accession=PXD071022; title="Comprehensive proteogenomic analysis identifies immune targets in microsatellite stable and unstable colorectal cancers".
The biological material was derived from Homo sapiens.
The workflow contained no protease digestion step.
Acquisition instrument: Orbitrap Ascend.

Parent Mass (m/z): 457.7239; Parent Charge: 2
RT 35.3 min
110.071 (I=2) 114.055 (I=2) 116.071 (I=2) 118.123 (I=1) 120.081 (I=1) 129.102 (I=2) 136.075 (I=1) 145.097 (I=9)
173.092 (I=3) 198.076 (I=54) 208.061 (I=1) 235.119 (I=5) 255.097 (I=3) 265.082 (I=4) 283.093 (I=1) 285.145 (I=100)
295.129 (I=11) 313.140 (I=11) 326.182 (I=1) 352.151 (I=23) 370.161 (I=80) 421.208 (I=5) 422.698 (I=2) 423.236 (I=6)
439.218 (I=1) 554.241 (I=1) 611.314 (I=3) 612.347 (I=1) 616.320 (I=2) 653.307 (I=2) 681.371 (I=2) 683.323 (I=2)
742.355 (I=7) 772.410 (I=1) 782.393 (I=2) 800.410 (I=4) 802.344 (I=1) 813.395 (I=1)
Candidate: TAMSTPHVA
Conf.: 0.90
Modifications: none | Explained intensity: 9% | Bonds covered: 5 of 8 | Source protein: Moesin (MSN, P26038) | Location: 465-473 | Protein's organism: Homo sapiens | Observed mass: 913.433 Da
Labelled peaks: 110.07 is H immonium, 145.10 is a(2), 173.09 is b(2), 326.18 is y(3), 423.24 is y(4), 611.31 is y(6), 742.36 is y(7), 813.40 is y(8)